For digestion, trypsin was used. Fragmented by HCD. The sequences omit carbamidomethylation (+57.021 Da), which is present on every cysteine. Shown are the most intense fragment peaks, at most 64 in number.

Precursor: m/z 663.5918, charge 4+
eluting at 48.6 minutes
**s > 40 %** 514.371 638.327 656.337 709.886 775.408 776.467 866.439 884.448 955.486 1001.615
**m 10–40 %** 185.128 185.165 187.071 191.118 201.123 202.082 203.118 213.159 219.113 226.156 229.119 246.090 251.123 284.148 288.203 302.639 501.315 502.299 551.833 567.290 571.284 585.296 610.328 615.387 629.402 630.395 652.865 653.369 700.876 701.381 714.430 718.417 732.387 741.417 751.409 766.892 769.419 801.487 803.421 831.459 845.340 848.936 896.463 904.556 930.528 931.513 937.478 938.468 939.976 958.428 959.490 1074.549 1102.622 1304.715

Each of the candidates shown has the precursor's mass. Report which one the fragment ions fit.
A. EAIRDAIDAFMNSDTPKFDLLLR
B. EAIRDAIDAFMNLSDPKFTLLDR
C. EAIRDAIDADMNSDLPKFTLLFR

Answer: A

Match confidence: very strong, 99%
Explained peaks: 1001.615 y8, 638.327 b6-H2O, 884.448 b8, 709.886 y12 2+, 775.408 y13 2+, 866.439 b8-H2O, 955.486 b9, 514.371 y4, 656.337 b6, 776.467 y6, 567.290 b5-H2O, 937.478 b9-H2O, 226.156 internal PK, 229.119 internal ID, 501.315 y8 2+, 848.936 y14 2+, 653.369 y11 2+ 13C, 288.203 y2, 751.409 b7-H2O, 652.865 y11 2+, 701.381 y12-H2O 2+ 13C, 191.118 internal AF-CO, 629.402 y5, 219.113 internal AF, 202.082 internal NS, 769.419 b7, 585.296 b5, 201.123 internal ID-CO, 551.833 y9 2+, 187.071 internal DA, 766.892 y13-NH3 2+, 185.128 internal AI, 904.556 y7, 700.876 y12-H2O 2+, 1304.715 y11, 284.148 b5-H2O 2+, 246.090 internal MN
Looks chimeric with: GHYTEGAELVESVLDVIR (3+), giving 502.299 y4, 615.387 y5, 801.487 y7, 845.340 b8, 930.528 y8, 958.428 b9